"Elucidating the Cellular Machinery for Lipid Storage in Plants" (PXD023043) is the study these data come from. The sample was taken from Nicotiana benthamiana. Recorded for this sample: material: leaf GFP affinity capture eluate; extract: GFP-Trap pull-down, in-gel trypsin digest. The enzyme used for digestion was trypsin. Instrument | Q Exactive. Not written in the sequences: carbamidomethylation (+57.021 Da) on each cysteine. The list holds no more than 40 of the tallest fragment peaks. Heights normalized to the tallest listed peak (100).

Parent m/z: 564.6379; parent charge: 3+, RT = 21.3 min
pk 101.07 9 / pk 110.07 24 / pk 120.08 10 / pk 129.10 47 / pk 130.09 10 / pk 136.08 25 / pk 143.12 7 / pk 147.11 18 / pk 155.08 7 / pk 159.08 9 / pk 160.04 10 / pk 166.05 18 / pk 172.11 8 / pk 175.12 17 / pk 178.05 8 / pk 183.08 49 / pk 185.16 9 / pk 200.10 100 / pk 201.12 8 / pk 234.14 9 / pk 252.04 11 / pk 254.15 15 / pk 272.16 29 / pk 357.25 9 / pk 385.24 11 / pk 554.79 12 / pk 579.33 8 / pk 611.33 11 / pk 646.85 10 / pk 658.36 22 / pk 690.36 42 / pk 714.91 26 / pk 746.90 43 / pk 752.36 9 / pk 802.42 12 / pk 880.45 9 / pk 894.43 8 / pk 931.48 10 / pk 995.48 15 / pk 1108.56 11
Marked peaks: y1 +K 147.11, y2 +S 234.14, y6 752.36, y7 +K 880.45, y8 +D 995.48, y9 +I 1108.56, y9++ 554.79, y10++ +L 611.33, y11++ +A 646.85, y12++ +S 690.36, y13++ +I 746.90, b2 +AQ 200.10, y1-H2O 129.10, y1-NH3 130.09, y8-CH4SO 931.48, y10-CH4SO++ 579.33, y12-CH4SO++ 658.36, y13-CH4SO++ 714.91, y14-NH3++ 802.42, b2-NH3 183.08, a2 172.11, int SA 159.08, int IS 201.12, int ISA-H2O 254.15, int ISA 272.16, int ISAL 385.24, imm Q 101.07
Interpretation: AQISALIDKNKEM(ox)SK
Confidence in the match: 0.99
Close rivals: -
Mods: oxidation on M13
Mass error: -0.3 ppm
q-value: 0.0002
Order taken from the database: A1-Q2, N10-M13